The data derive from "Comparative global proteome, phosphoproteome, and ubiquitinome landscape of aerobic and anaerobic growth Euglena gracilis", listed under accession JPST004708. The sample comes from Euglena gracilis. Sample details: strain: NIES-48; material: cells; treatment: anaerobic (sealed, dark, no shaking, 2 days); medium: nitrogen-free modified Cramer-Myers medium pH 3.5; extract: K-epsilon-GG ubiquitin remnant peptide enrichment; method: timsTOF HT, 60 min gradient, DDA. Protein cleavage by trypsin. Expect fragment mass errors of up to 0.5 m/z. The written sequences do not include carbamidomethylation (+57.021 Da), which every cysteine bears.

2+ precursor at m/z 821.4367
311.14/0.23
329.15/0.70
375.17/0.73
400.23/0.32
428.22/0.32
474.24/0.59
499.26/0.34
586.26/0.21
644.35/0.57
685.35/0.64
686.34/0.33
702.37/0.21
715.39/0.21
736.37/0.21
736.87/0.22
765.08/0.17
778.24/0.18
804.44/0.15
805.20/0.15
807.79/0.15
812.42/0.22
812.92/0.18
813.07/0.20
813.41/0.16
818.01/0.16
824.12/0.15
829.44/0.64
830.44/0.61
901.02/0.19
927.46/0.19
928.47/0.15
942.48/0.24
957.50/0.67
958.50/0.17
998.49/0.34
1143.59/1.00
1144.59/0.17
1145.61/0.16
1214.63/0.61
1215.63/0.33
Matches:
* AVTGVAWQNAGLVEAR, 99%
Mods: none; Molecular formula: C72H116N22O22; Calculated monoisotopic mass: 1640.8635 Da; Precursor error: -2.8 ppm; Matched intensity: 71%; Backbone bonds with an ion: 10 of 15; Precursor neutral mass: 1640.859 Da; Order not shown by the fragments: A1-V2, T3-G4, G11-L12, E14-R16
Explained peaks:
1143.59 y10
375.17 y3
329.15 b4
957.50 y9
829.44 y8
685.35 b7
1214.63 y11
474.24 y4
644.35 y6
998.49 b10
499.26 b6
1215.63 y11 M+1
686.34 b7 M+1
400.23 a5
428.22 b5
311.14 b4-H2O
736.87 y14++
715.39 y7
927.46 b9
958.50 y9 M+1
1144.59 y10 M+1